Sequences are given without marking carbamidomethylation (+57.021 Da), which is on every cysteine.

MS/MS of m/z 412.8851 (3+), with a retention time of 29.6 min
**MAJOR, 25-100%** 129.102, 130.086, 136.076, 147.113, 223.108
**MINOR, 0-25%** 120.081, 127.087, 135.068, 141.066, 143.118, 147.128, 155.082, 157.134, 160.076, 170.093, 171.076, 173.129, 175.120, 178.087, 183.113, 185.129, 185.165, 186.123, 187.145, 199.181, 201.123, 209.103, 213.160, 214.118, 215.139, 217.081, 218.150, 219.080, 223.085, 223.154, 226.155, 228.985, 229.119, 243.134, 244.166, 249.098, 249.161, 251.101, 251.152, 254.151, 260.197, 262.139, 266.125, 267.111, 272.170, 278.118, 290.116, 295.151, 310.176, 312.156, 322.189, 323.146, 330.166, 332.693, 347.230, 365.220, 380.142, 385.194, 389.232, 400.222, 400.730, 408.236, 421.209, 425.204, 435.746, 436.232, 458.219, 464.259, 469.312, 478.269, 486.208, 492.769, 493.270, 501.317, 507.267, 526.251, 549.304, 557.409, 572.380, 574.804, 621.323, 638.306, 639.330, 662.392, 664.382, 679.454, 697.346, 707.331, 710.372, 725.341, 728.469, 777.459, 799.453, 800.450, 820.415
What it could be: {"DMNVIYTKPR": "90%"}
Modified residues: none
Error: +0.2 ppm
Explained intensity: 13%
Neutral mass: 1235.633 Da
Order not fixed by the main ion series: D1-V4, T7-K8
Labelled peaks: [(175.120, "y1"), (272.170, "y2"), (501.317, "y4"), (664.382, "y5"), (332.693, "y5++"), (777.459, "y6"), (389.232, "y6++"), (219.080, "a2"), (136.076, "immonium Y")]
Likely interfering peptide: SYGGAHIAMSIK/3 at m/z 412.21, with y1 147.113, b2 251.101, y2 260.197, y3 347.230, y4 478.269, y5 549.304, y6 662.392, y7 799.453

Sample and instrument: Conditions of this sample: organism: Metallosphaera javensis; material: whole cells; treatment: none (host monoculture). Protein digestion was performed with trypsin. MS instrument: Orbitrap Exploris 480 | fragmentation: HCD.